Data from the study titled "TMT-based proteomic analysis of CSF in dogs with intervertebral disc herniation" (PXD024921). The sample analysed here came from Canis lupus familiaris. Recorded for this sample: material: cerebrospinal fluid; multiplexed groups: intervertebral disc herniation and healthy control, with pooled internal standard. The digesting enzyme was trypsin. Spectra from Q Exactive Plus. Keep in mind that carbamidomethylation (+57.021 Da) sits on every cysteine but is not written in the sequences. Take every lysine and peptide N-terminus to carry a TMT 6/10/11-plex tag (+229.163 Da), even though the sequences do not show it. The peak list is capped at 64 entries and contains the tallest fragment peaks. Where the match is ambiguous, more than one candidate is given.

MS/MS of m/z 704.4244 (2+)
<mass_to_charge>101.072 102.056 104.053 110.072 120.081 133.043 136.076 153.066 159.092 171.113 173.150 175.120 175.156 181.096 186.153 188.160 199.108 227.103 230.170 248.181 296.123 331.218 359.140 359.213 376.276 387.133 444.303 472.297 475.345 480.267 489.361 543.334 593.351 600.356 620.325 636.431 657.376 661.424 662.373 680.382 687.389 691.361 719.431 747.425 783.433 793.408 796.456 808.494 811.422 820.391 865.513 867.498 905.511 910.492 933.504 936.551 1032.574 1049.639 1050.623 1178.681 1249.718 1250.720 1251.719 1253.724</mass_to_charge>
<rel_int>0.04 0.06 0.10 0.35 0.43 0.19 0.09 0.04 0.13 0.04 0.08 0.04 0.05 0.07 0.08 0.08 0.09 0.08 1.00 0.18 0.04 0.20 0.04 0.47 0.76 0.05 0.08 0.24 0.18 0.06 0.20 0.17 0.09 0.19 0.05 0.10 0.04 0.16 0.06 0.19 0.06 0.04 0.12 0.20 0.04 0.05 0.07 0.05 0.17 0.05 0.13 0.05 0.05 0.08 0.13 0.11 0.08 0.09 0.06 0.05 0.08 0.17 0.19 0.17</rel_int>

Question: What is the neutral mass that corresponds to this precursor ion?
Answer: Using (m/z − 1.00728) × 2, the mass is 1406.834 Da.

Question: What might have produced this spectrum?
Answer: ELAGFWVK 99%

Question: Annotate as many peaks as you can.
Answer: 376.276 (y1 +K), 475.345 (y2 +V), 661.424 (y3 +W), 808.494 (y4 +F), 865.513 (y5 +G), 936.551 (y6 +A), 1049.639 (y7 +L), 359.213 (b1 +E), 472.297 (b2 +L), 543.334 (b3 +A), 600.356 (b4 +G), 747.425 (b5 +F), 933.504 (b6 +W), 1032.574 (b7 +V), 331.218 (a1), 444.303 (a2), 719.431 (a5), 905.511 (a6), 102.056 (immonium E), 120.081 (immonium F), 159.092 (immonium W), 230.170 (whole tag)

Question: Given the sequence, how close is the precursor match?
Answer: We calculate m/z 704.4237, so the error is +1.1 ppm.

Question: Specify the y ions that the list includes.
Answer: y1, y2, y3, y4, y5, y6 and y7.

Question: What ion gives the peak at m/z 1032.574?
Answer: Peak at m/z 1032.574, assigned b7: the first 7 residues (ELAGFWV), charge 1+.

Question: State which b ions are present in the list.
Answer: b1, b2, b3, b4, b5, b6 and b7.